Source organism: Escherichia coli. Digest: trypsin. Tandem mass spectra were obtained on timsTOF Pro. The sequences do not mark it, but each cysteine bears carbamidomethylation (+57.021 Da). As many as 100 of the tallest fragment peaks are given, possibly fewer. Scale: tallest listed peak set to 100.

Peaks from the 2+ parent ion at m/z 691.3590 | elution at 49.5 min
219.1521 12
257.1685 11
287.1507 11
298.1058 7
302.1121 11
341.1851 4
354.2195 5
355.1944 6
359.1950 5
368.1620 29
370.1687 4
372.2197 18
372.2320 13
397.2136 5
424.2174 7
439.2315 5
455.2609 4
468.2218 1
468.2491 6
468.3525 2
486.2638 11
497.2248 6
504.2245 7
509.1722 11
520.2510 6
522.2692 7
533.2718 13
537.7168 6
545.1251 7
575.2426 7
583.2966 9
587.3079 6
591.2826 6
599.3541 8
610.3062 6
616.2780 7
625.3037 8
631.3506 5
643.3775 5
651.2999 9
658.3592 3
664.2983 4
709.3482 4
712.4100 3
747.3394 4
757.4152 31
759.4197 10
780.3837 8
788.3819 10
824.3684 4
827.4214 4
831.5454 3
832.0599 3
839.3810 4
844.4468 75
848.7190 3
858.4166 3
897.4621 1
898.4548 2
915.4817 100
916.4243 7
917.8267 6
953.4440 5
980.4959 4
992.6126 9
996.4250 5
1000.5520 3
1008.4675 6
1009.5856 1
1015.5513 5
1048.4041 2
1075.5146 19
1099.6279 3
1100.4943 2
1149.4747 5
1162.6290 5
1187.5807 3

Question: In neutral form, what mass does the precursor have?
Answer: It is 1380.703 Da, since (m/z − 1.00728) × 2 gives that value.

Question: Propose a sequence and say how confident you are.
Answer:
#1 YGFVASGTLNPQK (very high, 99%)

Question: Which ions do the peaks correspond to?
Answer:
| m/z | ion |
|---|---|
| 915.48 | y9 |
| 844.45 | y8 |
| 757.42 | y7 |
| 368.16 | b3 |
| 372.22 | y3 |
| 486.26 | y4 |
| 599.35 | y5 |
| 625.30 | b6 |
| 355.19 | y3-NH3 |
| 520.25 | b5-H2O |
| 827.42 | y8-NH3 |
| 664.30 | b7-H2O |
| 898.45 | y9-NH3 |
| 897.46 | y9-H2O |

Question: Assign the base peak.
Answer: Assignment for m/z 915.4817: y9, i.e. the last 9 residues (ASGTLNPQK), charge 1+.

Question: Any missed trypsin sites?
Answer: No, none.

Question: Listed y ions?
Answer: y3, y4, y5, y7, y8 and y9.

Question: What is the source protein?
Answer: L-asparaginase 2 (ansB, P00805), residues 311 to 323.